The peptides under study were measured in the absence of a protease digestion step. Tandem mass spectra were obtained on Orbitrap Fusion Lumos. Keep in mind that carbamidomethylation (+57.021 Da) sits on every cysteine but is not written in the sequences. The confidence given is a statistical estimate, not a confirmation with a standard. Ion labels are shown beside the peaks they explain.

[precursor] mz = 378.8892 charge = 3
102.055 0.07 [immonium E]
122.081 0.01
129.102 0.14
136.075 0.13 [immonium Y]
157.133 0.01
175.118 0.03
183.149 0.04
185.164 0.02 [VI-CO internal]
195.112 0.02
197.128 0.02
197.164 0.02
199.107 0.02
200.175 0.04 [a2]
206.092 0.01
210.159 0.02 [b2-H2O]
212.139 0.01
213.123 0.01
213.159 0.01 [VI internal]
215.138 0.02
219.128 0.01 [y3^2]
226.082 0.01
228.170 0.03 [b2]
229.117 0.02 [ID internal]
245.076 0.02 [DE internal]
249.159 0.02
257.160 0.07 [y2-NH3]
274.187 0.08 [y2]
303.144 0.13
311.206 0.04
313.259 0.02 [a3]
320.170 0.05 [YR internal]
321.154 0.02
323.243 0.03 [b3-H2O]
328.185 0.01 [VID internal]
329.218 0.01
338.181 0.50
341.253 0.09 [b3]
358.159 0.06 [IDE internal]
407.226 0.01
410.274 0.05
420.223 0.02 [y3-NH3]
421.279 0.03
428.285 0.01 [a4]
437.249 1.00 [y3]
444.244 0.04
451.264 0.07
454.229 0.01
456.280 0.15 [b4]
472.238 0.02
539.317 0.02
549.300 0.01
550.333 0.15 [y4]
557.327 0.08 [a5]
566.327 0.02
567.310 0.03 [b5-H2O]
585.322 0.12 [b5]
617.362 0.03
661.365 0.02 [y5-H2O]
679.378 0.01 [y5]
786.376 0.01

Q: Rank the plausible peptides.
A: KVIDEIYRV - 99%

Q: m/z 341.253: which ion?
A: At m/z 341.253: b3, corresponding to the first 3 residues (KVI), charge 1+.

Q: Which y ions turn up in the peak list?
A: y2, y3, y4 and y5.

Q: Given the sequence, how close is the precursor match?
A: Referenced to the computed m/z of 378.8888, the error is +1.2 ppm.

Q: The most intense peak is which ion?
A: m/z 437.249: y3, the last 3 residues (YRV), charge 1+.